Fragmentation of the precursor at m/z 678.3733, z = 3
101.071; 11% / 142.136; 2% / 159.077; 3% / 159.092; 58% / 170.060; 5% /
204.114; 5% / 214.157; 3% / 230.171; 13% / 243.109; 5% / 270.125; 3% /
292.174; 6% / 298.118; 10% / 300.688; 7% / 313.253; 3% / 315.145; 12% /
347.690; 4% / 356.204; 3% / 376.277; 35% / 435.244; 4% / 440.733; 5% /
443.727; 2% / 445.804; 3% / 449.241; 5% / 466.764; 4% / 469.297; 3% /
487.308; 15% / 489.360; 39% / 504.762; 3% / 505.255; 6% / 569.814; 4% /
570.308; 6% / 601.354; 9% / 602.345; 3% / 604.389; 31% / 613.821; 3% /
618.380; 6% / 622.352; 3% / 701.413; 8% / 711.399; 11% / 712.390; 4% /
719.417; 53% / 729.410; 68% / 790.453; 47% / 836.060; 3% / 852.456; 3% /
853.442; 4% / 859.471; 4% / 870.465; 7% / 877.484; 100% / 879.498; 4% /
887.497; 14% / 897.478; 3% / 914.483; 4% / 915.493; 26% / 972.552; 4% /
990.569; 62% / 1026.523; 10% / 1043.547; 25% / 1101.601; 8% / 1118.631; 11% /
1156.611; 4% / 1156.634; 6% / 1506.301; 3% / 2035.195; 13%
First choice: EK[+229.1629]NQWQLSADDLK[+229.1629]
Match probability: 0.99
Precursor error: -0.7 ppm | Backbone bonds with an ion: 11 of 12 | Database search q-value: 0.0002 | Protein: 2',3'-cyclic-nucleotide 3'-phosphodiesterase (Cnp, P16330) | Residues: 162-174 | Neutral mass: 2032.098 Da
Annotated peaks: 101.07 immonium Q; 159.08 internal-SA; 159.09 immonium W; 230.17 whole tag; 243.11 internal-NQ; 292.17 b3-H2O++; 315.15 internal-QW; 356.20 b4-H2O++; 376.28 y1; 449.24 b5-H2O++; 469.30 b2-H2O; 487.31 b2; 489.36 y2; 569.81 b7-H2O++; 570.31 b7-NH3++; 601.35 b3; 604.39 y3; 613.82 b8-NH3++; 701.41 a4; 711.40 b4-H2O; 712.39 b4-NH3; 719.42 y4; 729.41 b4; 790.45 y5; 859.47 y6-H2O; 877.48 y6; 887.50 a5; 897.48 b5-H2O; 915.49 b5; 972.55 y7-H2O; 990.57 y7; 1026.52 b6-NH3; 1043.55 b6; 1101.60 y8-NH3; 1118.63 y8; 1156.63 b7

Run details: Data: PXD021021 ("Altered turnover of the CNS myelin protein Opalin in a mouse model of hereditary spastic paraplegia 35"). Sample origin: Mus musculus. The sample: material: brain myelin; mixed conditions: wild type and FA2H knockout at 6, 13 and 17 months. Proteolysis was carried out with trypsin. Instrument | LTQ Orbitrap Velos. Multiply charged fragments may be listed at their singly charged m/z, since the data were charge-deconvoluted.